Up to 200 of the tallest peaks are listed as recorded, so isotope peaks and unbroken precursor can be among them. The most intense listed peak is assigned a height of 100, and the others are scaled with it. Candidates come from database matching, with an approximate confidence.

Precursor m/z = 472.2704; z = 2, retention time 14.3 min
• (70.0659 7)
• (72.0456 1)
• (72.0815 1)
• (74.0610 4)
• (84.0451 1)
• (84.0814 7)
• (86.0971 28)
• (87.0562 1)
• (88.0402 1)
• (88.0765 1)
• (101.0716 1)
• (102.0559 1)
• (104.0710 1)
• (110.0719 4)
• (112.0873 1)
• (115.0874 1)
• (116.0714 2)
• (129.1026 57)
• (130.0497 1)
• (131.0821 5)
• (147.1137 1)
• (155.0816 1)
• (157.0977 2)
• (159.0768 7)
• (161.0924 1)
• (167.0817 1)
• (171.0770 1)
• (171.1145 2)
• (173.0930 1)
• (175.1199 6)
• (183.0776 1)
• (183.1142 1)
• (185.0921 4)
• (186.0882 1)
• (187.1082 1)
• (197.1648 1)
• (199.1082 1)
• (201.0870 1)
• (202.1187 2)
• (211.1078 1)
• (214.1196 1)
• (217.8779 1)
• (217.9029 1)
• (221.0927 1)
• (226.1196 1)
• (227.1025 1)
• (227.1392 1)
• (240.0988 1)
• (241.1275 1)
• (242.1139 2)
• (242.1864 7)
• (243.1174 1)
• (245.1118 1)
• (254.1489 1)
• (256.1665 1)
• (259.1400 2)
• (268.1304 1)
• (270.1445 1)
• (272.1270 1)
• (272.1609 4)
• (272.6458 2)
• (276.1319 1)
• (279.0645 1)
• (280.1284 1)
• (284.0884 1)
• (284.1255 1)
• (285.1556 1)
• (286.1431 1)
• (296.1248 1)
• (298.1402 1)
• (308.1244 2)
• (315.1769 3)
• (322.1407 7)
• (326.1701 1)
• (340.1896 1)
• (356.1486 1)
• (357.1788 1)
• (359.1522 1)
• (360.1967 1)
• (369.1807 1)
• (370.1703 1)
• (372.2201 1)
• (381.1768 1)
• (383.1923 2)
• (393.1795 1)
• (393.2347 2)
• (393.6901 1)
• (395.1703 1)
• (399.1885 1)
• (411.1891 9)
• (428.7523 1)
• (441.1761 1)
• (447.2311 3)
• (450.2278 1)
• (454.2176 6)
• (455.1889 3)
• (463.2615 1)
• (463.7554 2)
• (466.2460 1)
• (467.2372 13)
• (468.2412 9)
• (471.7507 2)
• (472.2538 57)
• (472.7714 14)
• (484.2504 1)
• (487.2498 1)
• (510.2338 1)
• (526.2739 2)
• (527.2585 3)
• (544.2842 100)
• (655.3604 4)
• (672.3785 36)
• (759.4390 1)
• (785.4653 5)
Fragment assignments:
* 544.2842 = y5
* 672.3785 = y6
* 86.0971 = imm(L/I)
* 242.1864 = int(IK)
* 70.0659 = imm(P)
* 84.0814 = imm(K-NH3)
* 159.0768 = b2
* 175.1199 = y1
* 131.0821 = a2
* 785.4653 = y7
* 185.0921 = int(PS)
* 272.1609 = b3
* 447.2311 = y4
* 527.2585 = y5-NH3
* 393.2347 = y7++
* 272.6458 = y5++
* 526.2739 = y5-H2O
* 157.0977 = int(PS-CO)
* 463.7554 = precursor-NH3++
* 242.1139 = int(PSG)
* 428.7523 = y8++
* 463.2615 = precursor-H2O++
* 370.1703 = int(PSGQ)
* 360.1967 = y3
* 84.0451 = imm(Q-NH3)
* 112.0873 = imm(R-NH3)
* 254.1489 = b3-H2O
* 167.0817 = int(PS-H2O)
* 101.0716 = imm(Q)
* 186.0882 = int(GQ)
* 243.1174 = int(PSG) iso1
Sequence: SAIKPSGQR
Reliability: 99%
Elemental formula: C39H70N14O13
Calculated monoisotopic mass: 942.5247 Da
Mass error: +1.7 ppm
Explained intensity: 50%
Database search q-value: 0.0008
Protein's organism: Homo sapiens
Measured neutral mass: 942.526 Da

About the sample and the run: Sample: Homo sapiens. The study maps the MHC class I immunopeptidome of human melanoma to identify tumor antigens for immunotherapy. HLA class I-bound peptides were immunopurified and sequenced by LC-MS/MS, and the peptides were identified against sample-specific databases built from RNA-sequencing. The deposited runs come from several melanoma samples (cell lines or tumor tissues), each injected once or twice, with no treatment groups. Sample conditions: extract: MHC class I immunoprecipitated peptides. Was there a digestion step? No, the peptides were measured without protease treatment. Instrument: orbitrap.